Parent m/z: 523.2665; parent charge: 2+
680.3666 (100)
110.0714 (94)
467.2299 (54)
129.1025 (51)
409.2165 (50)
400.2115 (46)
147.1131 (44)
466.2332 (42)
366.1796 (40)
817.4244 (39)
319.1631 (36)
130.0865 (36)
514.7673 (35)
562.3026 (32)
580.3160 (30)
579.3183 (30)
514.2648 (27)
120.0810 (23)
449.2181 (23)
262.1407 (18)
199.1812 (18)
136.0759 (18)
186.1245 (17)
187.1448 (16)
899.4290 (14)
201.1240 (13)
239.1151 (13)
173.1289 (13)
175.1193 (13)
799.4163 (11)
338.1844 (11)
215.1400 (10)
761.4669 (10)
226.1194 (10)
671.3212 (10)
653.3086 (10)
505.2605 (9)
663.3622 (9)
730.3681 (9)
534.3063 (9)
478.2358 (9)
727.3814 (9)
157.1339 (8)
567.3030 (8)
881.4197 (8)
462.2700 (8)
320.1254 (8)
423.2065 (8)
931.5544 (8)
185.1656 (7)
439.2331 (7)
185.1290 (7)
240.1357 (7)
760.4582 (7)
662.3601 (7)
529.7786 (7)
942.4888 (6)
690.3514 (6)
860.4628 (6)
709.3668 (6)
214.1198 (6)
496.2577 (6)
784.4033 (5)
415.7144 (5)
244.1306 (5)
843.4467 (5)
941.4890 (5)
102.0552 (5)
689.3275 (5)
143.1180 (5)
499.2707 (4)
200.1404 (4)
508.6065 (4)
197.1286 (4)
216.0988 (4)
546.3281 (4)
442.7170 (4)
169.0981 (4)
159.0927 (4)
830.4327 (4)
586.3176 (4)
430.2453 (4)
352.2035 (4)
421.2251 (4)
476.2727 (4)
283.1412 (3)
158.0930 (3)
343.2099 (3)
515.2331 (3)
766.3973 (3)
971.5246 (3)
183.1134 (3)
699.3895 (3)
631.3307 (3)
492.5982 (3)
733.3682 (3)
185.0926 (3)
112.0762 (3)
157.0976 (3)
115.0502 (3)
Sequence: (+27.99)-SIHTLFGDK [leaning] / S(+27.99)IHTLFGDK [doubtful]
The peaks do not settle the modification site.
Annotated peaks, assuming the first:
110.0714  H immonium
120.0810  F immonium
129.1025  y1-H2O
130.0865  y1-NH3
147.1131  y1
187.1448  int. TL-CO
197.1286  int. TL-H2O
201.1240  a2
215.1400  int. TL
239.1151  int. HT
244.1306  y2-H2O
262.1407  y2
319.1631  y3
320.1254  int. FGD
338.1844  a3
366.1796  b3
400.2115  y7-H2O++
409.2165  y7++
439.2331  a4
449.2181  b4-H2O
466.2332  y4
467.2299  b4
499.2707  int. HTLF
514.2648  precursor-H2O++
514.7673  precursor-H2O++ isotope
562.3026  b5-H2O
579.3183  y5
580.3160  b5
662.3601  y6-H2O
680.3666  y6
699.3895  a6
709.3668  b6-H2O
727.3814  b6
766.3973  b7-H2O
784.4033  b7
799.4163  y7-H2O
817.4244  y7
881.4197  b8-H2O
899.4290  b8

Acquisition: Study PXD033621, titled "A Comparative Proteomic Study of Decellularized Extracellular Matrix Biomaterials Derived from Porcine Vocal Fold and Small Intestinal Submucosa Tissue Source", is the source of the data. Taxonomy: Sus scrofa. Sample details: material: vocal fold; treatment: decellularized. Proteins were subjected to digestion with trypsin. Instrument: Orbitrap Fusion.